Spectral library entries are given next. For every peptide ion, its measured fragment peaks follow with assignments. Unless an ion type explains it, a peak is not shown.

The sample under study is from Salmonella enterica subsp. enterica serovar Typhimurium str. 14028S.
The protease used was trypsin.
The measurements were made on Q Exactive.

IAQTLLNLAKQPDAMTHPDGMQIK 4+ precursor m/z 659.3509
> 185.1286 → 0.14 b2
> 187.1445 → 0.04 TL-CO internal
> 200.1032 → 0.08 AQ internal
> 200.1400 → 0.05 AK internal
> 213.0878 → 0.04 PD internal
> 215.1385 → 0.07 TL internal
> 226.1187 → 0.06 QP internal
> 228.1343 → 0.09 LN internal
> 230.1140 → 0.06 QT internal
> 260.1973 → 0.04 y2
> 283.1411 → 0.04 AQT-H2O internal
> 301.1514 → 0.05 AQT internal
> 313.1872 → 0.05 b3
> 341.2186 → 0.04 LLN internal
> 396.2245 → 0.06 b4-H2O
> 441.2824 → 0.04 LAKQ internal
> 576.3188 → 0.08 y5
> 642.2963 → 0.04 PDGMQI internal
> 653.2758 → 0.04 PDAMTH internal
> 775.8641 → 0.06 y14-H2O^2+
> 784.8665 → 0.05 y14^2+
> 788.3953 → 0.72 y7
> 848.9052 → 0.08 y15^2+
> 925.4570 → 0.25 y8
> 1026.5032 → 0.11 y9
> 1228.5835 → 0.29 y11
> 1440.6649 → 1.00 y13
> 1551.7025 → 0.30 y14-NH3
> 1767.8495 → 0.29 y16
> 1880.9521 → 0.11 y17
> 1994.9812 → 0.49 y18
> 2108.0742 → 0.49 y19
> 2221.1304 → 0.42 y20
> 2322.2058 → 0.99 y21
> 2432.2295 → 0.23 y22-H2O
> 2433.2310 → 0.65 y22-NH3
> 2450.2483 → 0.20 y22
> 2521.2881 → 0.72 y23
How sure: high

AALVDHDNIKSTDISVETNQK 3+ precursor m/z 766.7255
> 256.1656 → 0.13 b3
> 490.2609 → 0.06 y4
> 619.3049 → 0.13 y5
> 718.3661 → 0.12 y6
> 805.4056 → 0.44 y7
> 836.3896 → 0.11 b8
> 914.9530 → 0.09 y16^2+
> 918.4839 → 0.13 y8
> 949.4656 → 0.29 b9
> 1033.5116 → 0.09 y9
> 1221.5912 → 0.25 y11
> 1380.6862 → 0.27 b13
> 2043.0156 → 0.23 y18
> 2298.1497 → 1.00 prec
How sure: high